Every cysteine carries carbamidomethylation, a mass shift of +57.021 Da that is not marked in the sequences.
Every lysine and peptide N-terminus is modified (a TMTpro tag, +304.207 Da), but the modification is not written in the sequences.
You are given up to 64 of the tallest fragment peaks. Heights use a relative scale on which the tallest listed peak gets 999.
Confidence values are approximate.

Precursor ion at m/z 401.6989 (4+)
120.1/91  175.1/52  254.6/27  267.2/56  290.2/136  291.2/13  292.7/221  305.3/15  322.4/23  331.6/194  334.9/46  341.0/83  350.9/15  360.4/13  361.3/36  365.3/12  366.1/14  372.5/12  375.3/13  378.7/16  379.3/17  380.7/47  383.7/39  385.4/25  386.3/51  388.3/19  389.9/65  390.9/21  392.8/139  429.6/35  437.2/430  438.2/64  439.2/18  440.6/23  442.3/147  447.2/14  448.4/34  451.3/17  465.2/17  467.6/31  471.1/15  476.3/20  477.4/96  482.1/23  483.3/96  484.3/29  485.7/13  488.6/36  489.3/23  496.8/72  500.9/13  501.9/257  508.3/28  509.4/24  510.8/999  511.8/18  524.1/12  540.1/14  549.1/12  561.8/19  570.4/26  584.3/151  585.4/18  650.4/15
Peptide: CFRDHFFDR (99%)
Modified residues: only the fixed ones; Error: -1.3 ppm; Matched intensity: 66%; Bonds covered: 7 of 8; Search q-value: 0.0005; Observed mass: 1602.766 Da
Fragment assignments:
120.1/91 [immonium F]  175.1/52 [y1]  254.6/27 [?]  267.2/56 [?]  290.2/136 [y2]  291.2/13 [?]  292.7/221 [y4++]  305.3/15 [?]  322.4/23 [?]  331.6/194 [y7+++]  334.9/46 [?]  341.0/83 [b5+++]  350.9/15 [?]  360.4/13 [?]  361.3/36 [y5++]  365.3/12 [?]  366.1/14 [?]  372.5/12 [?]  375.3/13 [?]  378.7/16 [?]  379.3/17 [?]  380.7/47 [?]  383.7/39 [?]  385.4/25 [?]  386.3/51 [?]  388.3/19 [?]  389.9/65 [?]  390.9/21 [?]  392.8/139 [?]  429.6/35 [?]  437.2/430 [y3]  438.2/64 [y3 13C]  439.2/18 [?]  440.6/23 [?]  442.3/147 [b4++]  447.2/14 [?]  448.4/34 [?]  451.3/17 [?]  465.2/17 [?]  467.6/31 [?]  471.1/15 [?]  476.3/20 [?]  477.4/96 [b8+++]  482.1/23 [?]  483.3/96 [?]  484.3/29 [?]  485.7/13 [?]  488.6/36 [?]  489.3/23 [?]  496.8/72 [y7++]  500.9/13 [?]  501.9/257 [b5-H2O++]  508.3/28 [?]  509.4/24 [?]  510.8/999 [b5++]  511.8/18 [?]  524.1/12 [?]  540.1/14 [?]  549.1/12 [?]  561.8/19 [?]  570.4/26 [y8++]  584.3/151 [?]  585.4/18 [?]  650.4/15 [?]

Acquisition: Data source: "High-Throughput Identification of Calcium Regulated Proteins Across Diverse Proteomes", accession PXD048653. Material from Homo sapiens was analysed. Recorded for this sample: strain: HEK293T; material: cell lysate, soluble fraction after heating; treatment: thermal gradient 42-62 °C (PISA); fraction: 3. Proteins were proteolysed with trypsin. MS instrument: Orbitrap Eclipse | fragmentation: CID. Fragments were measured at unit resolution, so match them within 0.5 m/z.